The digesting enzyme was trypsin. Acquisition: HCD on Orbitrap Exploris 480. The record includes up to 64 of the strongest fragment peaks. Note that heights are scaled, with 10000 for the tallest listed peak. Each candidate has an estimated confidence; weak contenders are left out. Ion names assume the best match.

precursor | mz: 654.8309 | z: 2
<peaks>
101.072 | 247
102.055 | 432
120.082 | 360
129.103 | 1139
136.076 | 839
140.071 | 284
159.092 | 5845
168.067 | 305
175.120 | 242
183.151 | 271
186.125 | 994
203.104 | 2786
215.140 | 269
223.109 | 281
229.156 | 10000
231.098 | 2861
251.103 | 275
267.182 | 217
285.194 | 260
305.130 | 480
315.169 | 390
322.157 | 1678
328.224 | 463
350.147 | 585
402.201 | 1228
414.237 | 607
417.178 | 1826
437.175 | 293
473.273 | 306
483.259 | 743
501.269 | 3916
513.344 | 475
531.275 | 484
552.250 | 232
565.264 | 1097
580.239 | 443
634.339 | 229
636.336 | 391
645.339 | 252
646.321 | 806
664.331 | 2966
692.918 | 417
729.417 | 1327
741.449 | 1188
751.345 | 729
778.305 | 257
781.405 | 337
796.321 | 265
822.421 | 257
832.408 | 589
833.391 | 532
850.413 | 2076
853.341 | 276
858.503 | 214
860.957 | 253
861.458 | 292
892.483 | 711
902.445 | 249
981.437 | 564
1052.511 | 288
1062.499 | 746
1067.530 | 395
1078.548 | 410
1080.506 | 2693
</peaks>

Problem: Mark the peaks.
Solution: Imm-E (102.055) | Imm-Y (136.076) | Imm-W (159.092) | internal GK (186.125) | a2 (203.104) | internal YS-CO (223.109) | y2 (229.156) | b2 (231.098) | internal YS (251.103) | internal GKV (285.194) | internal EGK (315.169) | y3 (328.224) | internal SEGK (402.201) | internal EGKV (414.237) | b3 (417.178) | y5 (513.344) | y9-NH3++ (531.275) | a4 (552.250) | b4 (580.239) | parent-NH3++ (646.321) | y7 (729.417) | b6-H2O (778.305) | b6 (796.321) | b7 (853.341) | y8 (892.483) | b8 (981.437) | a9 (1052.511) | b9-H2O (1062.499) | b9 (1080.506)

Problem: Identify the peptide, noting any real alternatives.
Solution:
1. TEWYSEGKVPL (confident, 99%)